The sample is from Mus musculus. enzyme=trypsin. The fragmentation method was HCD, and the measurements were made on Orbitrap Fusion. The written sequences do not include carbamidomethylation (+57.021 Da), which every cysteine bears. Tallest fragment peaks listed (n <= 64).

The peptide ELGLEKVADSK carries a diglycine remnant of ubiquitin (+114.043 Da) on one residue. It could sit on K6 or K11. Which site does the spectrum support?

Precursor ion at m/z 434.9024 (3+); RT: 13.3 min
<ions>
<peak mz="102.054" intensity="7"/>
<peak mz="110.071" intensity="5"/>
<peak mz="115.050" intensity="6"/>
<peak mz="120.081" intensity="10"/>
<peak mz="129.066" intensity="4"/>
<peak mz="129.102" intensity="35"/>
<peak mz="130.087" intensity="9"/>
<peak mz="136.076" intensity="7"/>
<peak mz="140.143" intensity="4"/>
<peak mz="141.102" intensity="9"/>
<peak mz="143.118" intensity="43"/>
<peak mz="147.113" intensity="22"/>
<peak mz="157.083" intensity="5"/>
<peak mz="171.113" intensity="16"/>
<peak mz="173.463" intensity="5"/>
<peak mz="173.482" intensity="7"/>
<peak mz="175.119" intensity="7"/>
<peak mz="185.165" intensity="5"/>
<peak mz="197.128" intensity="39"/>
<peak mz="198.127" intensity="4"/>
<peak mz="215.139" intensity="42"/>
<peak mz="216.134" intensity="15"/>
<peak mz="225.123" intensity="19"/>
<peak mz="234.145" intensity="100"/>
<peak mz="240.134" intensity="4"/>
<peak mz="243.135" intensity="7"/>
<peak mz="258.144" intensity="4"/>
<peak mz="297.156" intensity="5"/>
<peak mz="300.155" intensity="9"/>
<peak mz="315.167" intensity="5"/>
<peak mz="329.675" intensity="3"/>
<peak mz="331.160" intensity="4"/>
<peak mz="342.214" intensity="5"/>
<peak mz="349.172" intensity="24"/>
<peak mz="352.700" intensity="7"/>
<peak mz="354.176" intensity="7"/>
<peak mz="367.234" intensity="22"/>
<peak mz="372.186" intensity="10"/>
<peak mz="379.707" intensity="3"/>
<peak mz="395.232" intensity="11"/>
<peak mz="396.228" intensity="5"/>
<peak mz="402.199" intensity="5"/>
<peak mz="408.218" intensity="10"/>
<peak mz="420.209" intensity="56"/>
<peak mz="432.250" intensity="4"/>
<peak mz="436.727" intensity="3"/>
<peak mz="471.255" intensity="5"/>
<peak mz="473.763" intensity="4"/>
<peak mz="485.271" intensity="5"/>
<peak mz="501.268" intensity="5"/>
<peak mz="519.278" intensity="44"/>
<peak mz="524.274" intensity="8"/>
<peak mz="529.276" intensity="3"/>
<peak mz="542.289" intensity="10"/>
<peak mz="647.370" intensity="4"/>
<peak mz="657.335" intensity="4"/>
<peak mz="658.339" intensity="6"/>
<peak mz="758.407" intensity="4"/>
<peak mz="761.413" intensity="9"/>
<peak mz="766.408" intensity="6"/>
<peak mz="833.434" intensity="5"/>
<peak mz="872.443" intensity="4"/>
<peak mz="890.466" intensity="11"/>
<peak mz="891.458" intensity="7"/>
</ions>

The modification lies on K6, hence ELGLEK[GG]VADSK. K6 accounts for y2 at 234.145, y4 at 420.209 and y5 at 519.278, which K11 cannot do.

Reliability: 99%
Peak identities:
y1 +K 147.11
y2 +S 234.15
y3 +D 349.17
y4 +A 420.21
y5 +V 519.28
y6 +K[GG] 761.41
y7 +E 890.47
b2 +EL 243.14
b3 +G 300.16
y1-H2O 129.10
y1-NH3 130.09
y2-H2O 216.13
y3-H2O 331.16
y4-H2O 402.20
y5-H2O 501.27
y7-H2O 872.44
y7-H2O++ 436.73
b2-H2O 225.12
b4-H2O 395.23
b5-H2O 524.27
b6-H2O 766.41
a1 102.05
a2 215.14
int. LG-CO 143.12
int. LG 171.11
int. K[GG]V 342.21
int. EK[GG]-H2O 354.18
int. EK[GG] 372.19
int. EK[GG]V 471.26
int. LEK[GG] 485.27
int. GLEK[GG] 542.29